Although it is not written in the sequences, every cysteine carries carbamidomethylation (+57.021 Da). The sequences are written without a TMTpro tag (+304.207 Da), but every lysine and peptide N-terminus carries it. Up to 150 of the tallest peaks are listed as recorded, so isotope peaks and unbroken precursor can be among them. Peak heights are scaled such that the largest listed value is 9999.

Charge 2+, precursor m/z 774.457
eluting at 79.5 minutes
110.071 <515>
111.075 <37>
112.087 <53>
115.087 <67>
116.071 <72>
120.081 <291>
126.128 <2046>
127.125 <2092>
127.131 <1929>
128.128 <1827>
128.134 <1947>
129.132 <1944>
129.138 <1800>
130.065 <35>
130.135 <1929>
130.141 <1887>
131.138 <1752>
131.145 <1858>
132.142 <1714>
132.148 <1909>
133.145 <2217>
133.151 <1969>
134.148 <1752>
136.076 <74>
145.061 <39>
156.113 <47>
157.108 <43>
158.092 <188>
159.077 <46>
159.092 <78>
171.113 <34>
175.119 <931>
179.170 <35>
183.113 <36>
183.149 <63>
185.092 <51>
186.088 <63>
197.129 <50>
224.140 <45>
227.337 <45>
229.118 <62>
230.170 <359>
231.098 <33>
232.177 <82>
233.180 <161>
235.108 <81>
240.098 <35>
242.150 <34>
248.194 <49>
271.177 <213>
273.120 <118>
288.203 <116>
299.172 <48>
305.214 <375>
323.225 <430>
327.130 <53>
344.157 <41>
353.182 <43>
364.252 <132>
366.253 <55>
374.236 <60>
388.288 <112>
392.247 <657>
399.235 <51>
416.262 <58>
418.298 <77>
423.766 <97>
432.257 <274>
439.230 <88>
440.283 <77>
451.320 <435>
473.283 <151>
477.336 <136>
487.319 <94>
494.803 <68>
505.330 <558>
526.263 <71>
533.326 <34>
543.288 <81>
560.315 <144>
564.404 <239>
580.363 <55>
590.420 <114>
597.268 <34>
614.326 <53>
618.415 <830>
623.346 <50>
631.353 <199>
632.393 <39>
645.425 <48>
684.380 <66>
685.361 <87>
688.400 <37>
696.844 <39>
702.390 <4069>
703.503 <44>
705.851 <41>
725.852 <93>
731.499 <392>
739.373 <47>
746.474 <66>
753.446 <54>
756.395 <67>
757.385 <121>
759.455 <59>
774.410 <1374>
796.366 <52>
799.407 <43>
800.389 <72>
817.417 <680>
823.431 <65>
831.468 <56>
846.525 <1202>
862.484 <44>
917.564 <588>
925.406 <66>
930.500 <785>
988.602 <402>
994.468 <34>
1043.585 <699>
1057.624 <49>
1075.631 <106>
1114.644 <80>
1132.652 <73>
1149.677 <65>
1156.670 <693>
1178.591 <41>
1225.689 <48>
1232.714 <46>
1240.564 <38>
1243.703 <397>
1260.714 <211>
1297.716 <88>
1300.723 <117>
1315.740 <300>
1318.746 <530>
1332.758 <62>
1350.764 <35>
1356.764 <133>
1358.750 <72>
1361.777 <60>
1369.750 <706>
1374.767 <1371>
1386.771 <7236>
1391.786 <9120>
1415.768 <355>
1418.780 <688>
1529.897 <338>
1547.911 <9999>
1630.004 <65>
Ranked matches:
#1 SLLLDAASGQLR, 99%
Elemental formula: C61[13C]7H119N17[15N]2O21; Bonds covered: 11 of 11; Protein's organism: Rattus norvegicus; Observed mass: 1546.899 Da
Annotated peaks: R-NH3 immonium = 112.087 | reporter = 126.128 | reporter = 127.125 | reporter = 127.131 | reporter = 128.128 | reporter = 128.134 | reporter = 129.132 | reporter = 129.138 | reporter = 130.135 | reporter = 130.141 | reporter = 131.138 | reporter = 131.145 | reporter = 132.142 | reporter = 132.148 | reporter = 133.145 | reporter = 133.151 | reporter = 134.148 | y1-H2O = 157.108 | y1-NH3 = 158.092 | y1 = 175.119 | y2-NH3 = 271.177 | int(SGQ) = 273.120 | y2 = 288.203 | int(GQL) = 299.172 | intact tag = 305.214 | int(ASGQ) = 344.157 | a1 = 364.252 | b1 = 392.247 | y3-NH3 = 399.235 | y3 = 416.262 | y4 = 473.283 | a2 = 477.336 | b2-H2O = 487.319 | b2 = 505.330 | y5-NH3 = 543.288 | y5 = 560.315 | a3 = 590.420 | y6-NH3 = 614.326 | b3 = 618.415 | y6 = 631.353 | y7-H2O = 684.380 | y7-NH3 = 685.361 | y7 = 702.390 | a4 = 703.503 | b4 = 731.499 | y8-H2O = 799.407 | y8-NH3 = 800.389 | y8 = 817.417 | b5 = 846.525 | b6 = 917.564 | y9 = 930.500 | b7 = 988.602 | y10 = 1043.585 | b8-H2O = 1057.624 | b8 = 1075.631 | b9-H2O = 1114.644 | b9 = 1132.652 | y11 = 1156.670 | a10 = 1232.714 | b10 = 1260.714 | b11-NH3 = 1356.764 | parent = 1547.911

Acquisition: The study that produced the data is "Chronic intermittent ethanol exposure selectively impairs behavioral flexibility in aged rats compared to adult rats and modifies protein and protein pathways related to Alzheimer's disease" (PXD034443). The biological source of the sample is Rattus norvegicus. Protein digestion was performed with trypsin. Mass spectrometer: Q Exactive HF.